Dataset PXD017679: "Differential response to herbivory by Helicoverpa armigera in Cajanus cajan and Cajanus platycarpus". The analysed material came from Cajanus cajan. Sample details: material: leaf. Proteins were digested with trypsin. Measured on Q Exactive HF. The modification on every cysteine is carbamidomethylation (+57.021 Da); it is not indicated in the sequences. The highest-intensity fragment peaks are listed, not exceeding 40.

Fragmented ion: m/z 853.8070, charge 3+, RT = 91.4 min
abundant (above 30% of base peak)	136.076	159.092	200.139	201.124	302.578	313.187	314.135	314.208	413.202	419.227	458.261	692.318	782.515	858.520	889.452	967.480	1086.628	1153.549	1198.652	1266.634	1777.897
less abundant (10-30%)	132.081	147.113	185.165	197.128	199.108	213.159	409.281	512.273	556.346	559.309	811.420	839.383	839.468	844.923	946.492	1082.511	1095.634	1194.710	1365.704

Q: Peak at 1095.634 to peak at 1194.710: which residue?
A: The residue matching the gap of 99.076 is valine (V), residue mass 99.068.

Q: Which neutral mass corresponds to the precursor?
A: 2558.399 Da, from (m/z − 1.00728) × 3.

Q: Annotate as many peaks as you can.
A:
- y1 +K, 147.11
- y4 +ANS, 419.23
- y7 +SAD, 692.32
- y8 +F, 839.38
- y9 +K, 967.48
- y10 +D, 1082.51
- y11 +A, 1153.55
- y12 +I, 1266.63
- y13 +V, 1365.70
- y17, 1777.90
- y17++, 889.45
- b2 +AK, 200.14
- b6, 556.35
- b8 +LL, 782.52
- b11 +PTD, 1095.63
- b12 +V, 1194.71
- internal VI-CO, 185.17
- internal PT, 199.11
- internal SL, 201.12
- internal VI, 213.16
- internal PTD, 314.14
- internal SLL, 314.21
- internal PTDV, 413.20
- internal PTDVV, 512.27

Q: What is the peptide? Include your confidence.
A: AKGVSLLLPTDVVIADKFSADANSK
Probability: 99%
Next best: none in contention

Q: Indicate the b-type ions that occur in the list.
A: b2, b6, b8, b11 and b12.

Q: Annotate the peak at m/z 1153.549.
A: That peak, m/z 1153.549, is y11: the last 11 residues (ADKFSADANSK), charge 1+.

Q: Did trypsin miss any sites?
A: 2, on the C-terminal side of K2 and K17.